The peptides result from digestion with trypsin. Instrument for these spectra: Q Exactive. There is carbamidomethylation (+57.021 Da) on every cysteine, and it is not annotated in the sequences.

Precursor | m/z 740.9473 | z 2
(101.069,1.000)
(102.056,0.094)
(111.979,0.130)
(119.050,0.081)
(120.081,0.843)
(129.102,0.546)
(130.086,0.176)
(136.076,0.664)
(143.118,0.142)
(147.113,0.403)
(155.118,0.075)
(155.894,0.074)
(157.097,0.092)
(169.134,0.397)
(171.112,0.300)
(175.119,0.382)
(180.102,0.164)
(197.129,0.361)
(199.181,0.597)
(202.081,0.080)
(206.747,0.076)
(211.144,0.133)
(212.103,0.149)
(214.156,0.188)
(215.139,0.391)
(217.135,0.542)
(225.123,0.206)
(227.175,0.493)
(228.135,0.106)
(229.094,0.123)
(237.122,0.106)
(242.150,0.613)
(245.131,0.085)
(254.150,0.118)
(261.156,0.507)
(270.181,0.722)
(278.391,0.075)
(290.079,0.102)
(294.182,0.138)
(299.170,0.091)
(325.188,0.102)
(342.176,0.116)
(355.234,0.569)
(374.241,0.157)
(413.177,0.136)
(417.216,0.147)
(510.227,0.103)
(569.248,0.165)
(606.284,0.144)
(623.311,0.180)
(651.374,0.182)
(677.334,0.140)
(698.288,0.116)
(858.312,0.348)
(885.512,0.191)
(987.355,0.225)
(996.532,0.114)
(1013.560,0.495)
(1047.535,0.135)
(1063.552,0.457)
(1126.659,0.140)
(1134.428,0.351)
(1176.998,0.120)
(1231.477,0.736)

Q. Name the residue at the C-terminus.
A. Lysine, written K.

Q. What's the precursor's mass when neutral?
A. 1479.880 Da, obtained as 2 × (m/z − 1.00728).

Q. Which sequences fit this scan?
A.
#1 ILQLGAGLNNLINK, probability 99%

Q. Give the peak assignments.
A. imm Q = 101.069; int. LGA = 242.150; a2 = 199.181; b3 = 355.234; y1-H2O = 129.102; y2 = 261.156; b2 = 227.175; y1 = 147.113; y8 = 885.512; y1-NH3 = 130.086; y3 = 374.241; y11 = 1126.659; int. LNN = 342.176; int. QLG = 299.170

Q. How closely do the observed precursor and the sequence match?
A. The error is +1.8 ppm relative to the theoretical m/z of 740.9459.

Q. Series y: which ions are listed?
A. y1, y2, y3, y8 and y11.